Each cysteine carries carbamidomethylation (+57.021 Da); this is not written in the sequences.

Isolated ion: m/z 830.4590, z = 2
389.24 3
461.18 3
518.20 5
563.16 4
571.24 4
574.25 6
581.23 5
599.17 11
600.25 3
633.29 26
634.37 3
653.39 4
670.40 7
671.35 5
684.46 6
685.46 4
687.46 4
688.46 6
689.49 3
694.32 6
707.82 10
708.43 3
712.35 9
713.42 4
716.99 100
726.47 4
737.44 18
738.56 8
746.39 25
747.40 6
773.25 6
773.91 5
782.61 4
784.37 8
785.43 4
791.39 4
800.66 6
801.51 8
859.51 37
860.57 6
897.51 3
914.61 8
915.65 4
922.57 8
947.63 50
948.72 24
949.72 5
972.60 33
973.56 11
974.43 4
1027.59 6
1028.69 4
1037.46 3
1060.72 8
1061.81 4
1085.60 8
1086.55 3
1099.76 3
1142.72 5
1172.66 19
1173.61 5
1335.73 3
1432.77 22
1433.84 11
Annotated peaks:
y3 389.24
y4 518.20
y5 633.29
y6 746.39
y7 859.51
y8 972.60
y9 1085.60
y10 1172.66
y11 1335.73
y12 1432.77
y12++ 716.99
y13++ 773.91
b6 688.46
b7 801.51
b8 914.61
b9 1027.59
b10 1142.72
y12-H2O++ 707.82
b6-H2O 670.40
b7-NH3 784.37
b8-NH3 897.51
y5 13C 634.37
b6 13C 689.49
y6 13C 747.40
b7-NH3 13C 785.43
y7 13C 860.57
b8 13C 915.65
y8 13C 973.56
b9 13C 1028.69
y9 13C 1086.55
y10 13C 1173.61
y12 13C 1433.84
Top hit: LNPYSIILLDEIEK
Reliability: fairly confident
PTMs: none | Error: -5.8 ppm | Explained intensity: 63% | Bond coverage: 11 of 13 | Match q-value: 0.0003 | Organism: Mesomycoplasma hyopneumoniae | Neutral mass: 1658.903 Da | Residues the ladder does not order: I12-K14

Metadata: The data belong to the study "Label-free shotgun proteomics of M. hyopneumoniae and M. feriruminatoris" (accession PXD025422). The study covers Mesomycoplasma hyopneumoniae 232 and Mycoplasma feriruminatoris. Sample details: strain: 232; material: cells; medium: Hayflick medium without glucose with 0.5% sodium pyruvate; time: 48 h growth. The sample was digested using trypsin. For these measurements the instrument was LTQ Orbitrap Velos and fragmentation was done by CID. Fragment m/z values are accurate only to about 0.5.